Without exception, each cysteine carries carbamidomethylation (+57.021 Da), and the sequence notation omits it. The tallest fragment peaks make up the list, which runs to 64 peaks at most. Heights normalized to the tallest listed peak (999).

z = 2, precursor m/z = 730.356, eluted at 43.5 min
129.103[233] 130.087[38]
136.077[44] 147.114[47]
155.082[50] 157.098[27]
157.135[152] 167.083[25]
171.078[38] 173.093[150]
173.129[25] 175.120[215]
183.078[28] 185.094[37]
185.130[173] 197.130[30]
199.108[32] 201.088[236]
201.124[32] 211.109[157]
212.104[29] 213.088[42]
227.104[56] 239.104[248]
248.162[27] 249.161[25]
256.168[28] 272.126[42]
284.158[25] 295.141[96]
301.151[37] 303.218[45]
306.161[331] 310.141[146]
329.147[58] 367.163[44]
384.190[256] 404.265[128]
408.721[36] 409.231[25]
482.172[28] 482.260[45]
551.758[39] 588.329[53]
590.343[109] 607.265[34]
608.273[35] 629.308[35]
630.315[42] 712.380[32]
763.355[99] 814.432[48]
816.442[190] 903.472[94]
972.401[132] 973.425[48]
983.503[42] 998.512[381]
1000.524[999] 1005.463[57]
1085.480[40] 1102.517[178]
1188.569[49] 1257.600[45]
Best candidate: AEAGMPSPEWTKR
Confidence in the match: 99%
Mods: none | Formula: C63H98N18O20S | Explained intensity: 39% | Cleavages seen: 10 of 12 | Precursor neutral mass: 1458.697 Da
Ion assignments: 173.09 a2+; 175.12 y1+; 183.08 b2-H2O+; 201.09 b2+; 272.13 b3+; 301.15 a4+; 303.22 y2+; 329.15 b4+; 404.27 y3+; 408.72 y6++; 590.34 y4+; 630.32 y11++; 816.44 y6+; 903.47 y7+; 983.50 y8-NH3+; 1000.52 y8+

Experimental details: Sample organism: Homo sapiens. MS2 fragmentation method: HCD.